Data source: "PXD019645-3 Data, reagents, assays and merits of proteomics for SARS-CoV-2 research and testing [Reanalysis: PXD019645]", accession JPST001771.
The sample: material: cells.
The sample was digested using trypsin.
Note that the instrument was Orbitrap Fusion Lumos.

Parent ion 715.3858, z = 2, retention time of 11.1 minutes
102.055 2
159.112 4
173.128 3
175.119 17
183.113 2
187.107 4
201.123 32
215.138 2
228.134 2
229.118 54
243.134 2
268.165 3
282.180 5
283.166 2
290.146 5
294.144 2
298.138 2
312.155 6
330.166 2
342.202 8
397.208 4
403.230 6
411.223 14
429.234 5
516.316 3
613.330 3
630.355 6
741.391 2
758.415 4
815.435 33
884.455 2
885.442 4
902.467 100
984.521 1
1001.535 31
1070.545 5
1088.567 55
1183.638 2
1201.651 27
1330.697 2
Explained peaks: 102.06 -> imm(E) | 159.11 -> int SV-CO | 175.12 -> y1+ | 187.11 -> int SV | 201.12 -> a2+ | 215.14 -> int EL-CO | 228.13 -> int NL | 229.12 -> b2+ | 243.13 -> int EL | 290.15 -> y2+ | 312.16 -> int ELS-H2O | 330.17 -> int ELS | 342.20 -> b3+ | 403.23 -> y3+ | 411.22 -> b4-H2O+ | 429.23 -> b4+ | 516.32 -> y4+ | 613.33 -> y5-NH3+ | 630.36 -> y5+ | 741.39 -> y6-NH3+ | 758.42 -> y6+ | 815.44 -> y7+ | 884.46 -> y8-H2O+ | 885.44 -> y8-NH3+ | 902.47 -> y8+ | 1001.54 -> y9+ | 1088.57 -> y10+ | 1183.64 -> y11-H2O+ | 1201.65 -> y11+ | 1330.70 -> y12+
Sequence: VELSVSGQNLLDR
Probability: 0.99
Modified residues: none
Calculated mass: 1428.7573 Da
Backbone bonds with an ion: 12 of 12
Observed mass: 1428.757 Da